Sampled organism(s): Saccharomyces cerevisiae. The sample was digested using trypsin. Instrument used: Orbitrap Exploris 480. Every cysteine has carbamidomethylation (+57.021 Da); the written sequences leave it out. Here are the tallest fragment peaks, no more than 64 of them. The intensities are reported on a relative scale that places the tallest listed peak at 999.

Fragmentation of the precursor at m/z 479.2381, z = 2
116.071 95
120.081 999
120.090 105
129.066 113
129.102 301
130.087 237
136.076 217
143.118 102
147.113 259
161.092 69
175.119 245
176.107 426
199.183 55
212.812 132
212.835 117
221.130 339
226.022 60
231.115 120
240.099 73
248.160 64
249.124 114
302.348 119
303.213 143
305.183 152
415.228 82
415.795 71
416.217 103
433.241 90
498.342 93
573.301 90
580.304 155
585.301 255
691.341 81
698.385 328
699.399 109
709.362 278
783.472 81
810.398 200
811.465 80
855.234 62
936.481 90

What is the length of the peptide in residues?
A total of 8 residues.

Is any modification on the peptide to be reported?
Negative.

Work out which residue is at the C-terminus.
Lysine (K)

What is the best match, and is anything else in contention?
FTEFQGTK - 99%

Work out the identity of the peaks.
[(120.081, "Imm-F"), (129.102, "y1-H2O"), (130.087, "y1-NH3"), (147.113, "y1"), (221.130, "a2"), (231.115, "b2-H2O"), (248.160, "y2"), (249.124, "b2"), (305.183, "y3"), (415.228, "y4-H2O"), (416.217, "y4-NH3"), (433.241, "y4"), (580.304, "y5"), (691.341, "y6-H2O"), (709.362, "y6"), (810.398, "y7")]

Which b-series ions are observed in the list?
b2.

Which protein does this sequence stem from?
GPI mannosyltransferase 2 subunit PGA1 (PGA1, P53896), residues 120 to 127.

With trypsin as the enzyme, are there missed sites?
Count: 0.

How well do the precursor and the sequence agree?
theoretical_mz=479.2374; error=+1.4 ppm.